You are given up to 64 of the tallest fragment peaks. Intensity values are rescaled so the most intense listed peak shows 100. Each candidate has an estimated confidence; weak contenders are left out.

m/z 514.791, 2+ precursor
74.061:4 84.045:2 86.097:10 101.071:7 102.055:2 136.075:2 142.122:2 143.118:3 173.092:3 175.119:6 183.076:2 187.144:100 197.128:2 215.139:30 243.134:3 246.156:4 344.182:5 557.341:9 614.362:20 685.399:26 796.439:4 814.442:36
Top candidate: TLEAGPTLAR
Match confidence: 99%
Intensity explained: 93% | Cleavages seen: 6 of 9 | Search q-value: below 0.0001 | Measured neutral mass: 1027.567 Da
Ions assigned:
187.144	a2
814.442	y8
215.139	b2
685.399	y7
614.362	y6
86.097	imm L/I
557.341	y5
175.119	y1
344.182	b3
246.156	y2
796.439	y8-H2O
74.061	a1
243.134	int LE
102.055	imm E
84.045	imm E-H2O
197.128	b2-H2O

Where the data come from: Sample organism: Microbacterium sp. Sample details: strain: HG3. Protein digestion was performed with trypsin. Tandem mass spectra were obtained on Q Exactive HF.